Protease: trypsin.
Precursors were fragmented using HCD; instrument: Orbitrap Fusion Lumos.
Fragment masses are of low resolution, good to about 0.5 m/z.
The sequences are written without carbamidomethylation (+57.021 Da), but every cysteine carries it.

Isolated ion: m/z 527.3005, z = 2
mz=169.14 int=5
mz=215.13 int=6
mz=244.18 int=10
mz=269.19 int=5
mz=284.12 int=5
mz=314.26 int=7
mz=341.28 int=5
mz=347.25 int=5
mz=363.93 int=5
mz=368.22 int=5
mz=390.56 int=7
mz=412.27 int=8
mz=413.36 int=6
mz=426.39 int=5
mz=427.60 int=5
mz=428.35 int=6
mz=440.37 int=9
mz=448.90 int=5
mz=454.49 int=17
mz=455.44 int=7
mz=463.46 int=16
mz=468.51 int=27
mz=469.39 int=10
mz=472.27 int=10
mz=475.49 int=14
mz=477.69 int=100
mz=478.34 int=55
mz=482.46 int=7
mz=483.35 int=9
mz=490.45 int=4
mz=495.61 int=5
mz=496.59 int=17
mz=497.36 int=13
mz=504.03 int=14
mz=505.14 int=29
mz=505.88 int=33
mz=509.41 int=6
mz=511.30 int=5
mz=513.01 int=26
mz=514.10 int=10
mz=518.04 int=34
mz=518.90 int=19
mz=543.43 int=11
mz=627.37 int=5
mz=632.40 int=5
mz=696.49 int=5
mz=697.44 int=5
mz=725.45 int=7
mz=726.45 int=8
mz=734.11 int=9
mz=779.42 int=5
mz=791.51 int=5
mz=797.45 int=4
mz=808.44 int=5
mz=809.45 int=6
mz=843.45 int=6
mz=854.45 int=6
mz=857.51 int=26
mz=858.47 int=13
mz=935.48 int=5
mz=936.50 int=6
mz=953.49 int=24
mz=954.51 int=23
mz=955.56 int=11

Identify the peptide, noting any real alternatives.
{"VPGEQPVTVK": "98%"}

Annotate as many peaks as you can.
a(2) (169.14), y(3) (347.25), y(4)-H2O (428.35), y(9)++ (477.69), b(5) (511.30), precursor-H2O++ (518.04), y(5) (543.43), b(8)-NH3 (791.51), b(8) (808.44), y(8) (857.51), y(8) isotope (858.47), y(9)-H2O (936.50)

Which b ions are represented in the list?
b5 and b8.

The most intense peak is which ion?
The ion y(9)++ gives the peak at m/z 477.69; it corresponds to the last 9 residues (PGEQPVTVK), charge 2+.